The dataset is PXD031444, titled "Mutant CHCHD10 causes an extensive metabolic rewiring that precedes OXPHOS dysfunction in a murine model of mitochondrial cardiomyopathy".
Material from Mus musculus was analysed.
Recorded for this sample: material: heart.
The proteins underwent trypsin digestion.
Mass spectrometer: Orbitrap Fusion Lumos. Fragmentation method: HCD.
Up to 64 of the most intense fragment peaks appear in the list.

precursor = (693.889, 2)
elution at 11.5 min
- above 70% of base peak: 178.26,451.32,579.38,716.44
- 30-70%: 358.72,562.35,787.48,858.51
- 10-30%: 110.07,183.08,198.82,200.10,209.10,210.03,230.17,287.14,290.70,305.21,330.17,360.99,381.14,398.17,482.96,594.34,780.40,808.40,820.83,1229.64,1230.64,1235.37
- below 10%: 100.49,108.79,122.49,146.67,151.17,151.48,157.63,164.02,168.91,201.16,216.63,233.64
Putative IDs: {"AQSELAAHQK(tmtpro)": "near certain, 99%"}
PTMs: a TMTpro tag on K10
Formula: C53[13C]7H100N16[15N]2O19
Matched intensity: 57%
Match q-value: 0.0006
Protein: Proteasome subunit alpha type-1 (Psma1, Q9R1P4)
Position in protein: 52-61
Precursor neutral mass: 1385.763 Da
Peak identities:
  579.38 y(2)
  716.44 y(3)
  451.32 y(1)
  787.48 y(4)
  858.51 y(5)
  562.35 y(2)-NH3
  200.10 b(2)
  398.17 b(4)-H2O
  110.07 H immonium
  780.40 a(8)
  808.40 b(8)
  330.17 internal-SEL
  287.14 b(3)
  594.34 y(8)++
  209.10 internal-AH
  305.21 tag ion
  183.08 b(2)-NH3